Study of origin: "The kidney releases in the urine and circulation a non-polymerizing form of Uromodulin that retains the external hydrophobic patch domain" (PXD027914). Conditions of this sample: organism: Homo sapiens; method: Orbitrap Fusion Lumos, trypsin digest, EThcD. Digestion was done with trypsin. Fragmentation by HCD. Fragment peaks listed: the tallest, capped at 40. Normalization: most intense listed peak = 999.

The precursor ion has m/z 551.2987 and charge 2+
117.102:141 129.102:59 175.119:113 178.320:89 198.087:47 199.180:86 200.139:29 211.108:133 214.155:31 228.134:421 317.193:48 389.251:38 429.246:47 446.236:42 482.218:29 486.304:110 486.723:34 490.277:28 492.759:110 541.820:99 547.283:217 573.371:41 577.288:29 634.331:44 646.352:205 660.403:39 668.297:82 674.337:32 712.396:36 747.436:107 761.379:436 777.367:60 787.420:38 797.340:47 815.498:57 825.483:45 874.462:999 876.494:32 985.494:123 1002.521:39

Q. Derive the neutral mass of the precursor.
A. Evaluating 2 × (m/z − 1.00728) gives 1100.583 Da.

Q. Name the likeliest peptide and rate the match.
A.
1. VQLDVTEAAR [99%]

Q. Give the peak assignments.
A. y1 175.119, a2 200.139, b2-NH3 211.108, b2 228.134, y3 317.193, y4 446.236, y9-H2O^2+ 492.759, y5 547.283, y6 646.352, y7 761.379, y8 874.462, y9-NH3 985.494, y9 1002.521
Further peaks fit a co-eluting peptide: ERLELALTR, 2+, precursor 550.82. Ions: y3 389.251, y5 573.371, b6 712.396, y7 815.498, b7 825.483